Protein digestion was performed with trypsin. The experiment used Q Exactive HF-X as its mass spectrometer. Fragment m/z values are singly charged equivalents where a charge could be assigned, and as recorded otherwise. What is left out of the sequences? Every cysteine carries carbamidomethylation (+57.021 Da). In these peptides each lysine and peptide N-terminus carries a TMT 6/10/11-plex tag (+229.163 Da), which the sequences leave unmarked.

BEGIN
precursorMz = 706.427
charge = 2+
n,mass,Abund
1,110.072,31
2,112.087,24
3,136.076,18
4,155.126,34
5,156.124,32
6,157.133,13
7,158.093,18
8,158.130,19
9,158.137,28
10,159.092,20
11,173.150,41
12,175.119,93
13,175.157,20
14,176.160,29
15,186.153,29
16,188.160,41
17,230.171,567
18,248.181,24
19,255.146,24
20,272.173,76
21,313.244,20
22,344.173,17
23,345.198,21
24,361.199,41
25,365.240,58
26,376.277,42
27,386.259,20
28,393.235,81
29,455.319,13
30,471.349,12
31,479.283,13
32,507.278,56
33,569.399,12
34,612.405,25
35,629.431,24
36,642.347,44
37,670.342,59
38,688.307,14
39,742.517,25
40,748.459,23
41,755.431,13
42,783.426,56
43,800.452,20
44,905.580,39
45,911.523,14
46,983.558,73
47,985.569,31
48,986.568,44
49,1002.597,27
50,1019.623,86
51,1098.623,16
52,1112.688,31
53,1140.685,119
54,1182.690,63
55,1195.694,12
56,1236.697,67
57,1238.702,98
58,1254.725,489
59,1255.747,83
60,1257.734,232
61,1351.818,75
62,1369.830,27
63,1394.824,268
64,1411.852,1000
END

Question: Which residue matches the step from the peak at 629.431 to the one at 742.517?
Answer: The gap amounts to 113.086; the matching residue is leucine or isoleucine (L/I) at residue mass 113.084.

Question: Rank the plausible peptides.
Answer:
#1 YNYLKPR	high, 99%

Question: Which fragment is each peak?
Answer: parent (1411.852), whole tag (230.171), b5 (1140.685), y1 (175.119), y6 (1019.623), b1 (393.235), y2 (272.173), b3 (670.342), a1 (365.240), b2 (507.278), b4 (783.426), a3 (642.347), y5 (905.580), a5 (1112.688), y6-NH3 (1002.597), y3-NH3 (612.405), y4 (742.517), y2-NH3 (255.146), y3 (629.431), Imm-R-NH3 (112.087), y1-NH3 (158.093), Imm-Y (136.076), a2 (479.283), a4 (755.431)

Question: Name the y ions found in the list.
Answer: y1, y2, y3, y4, y5 and y6.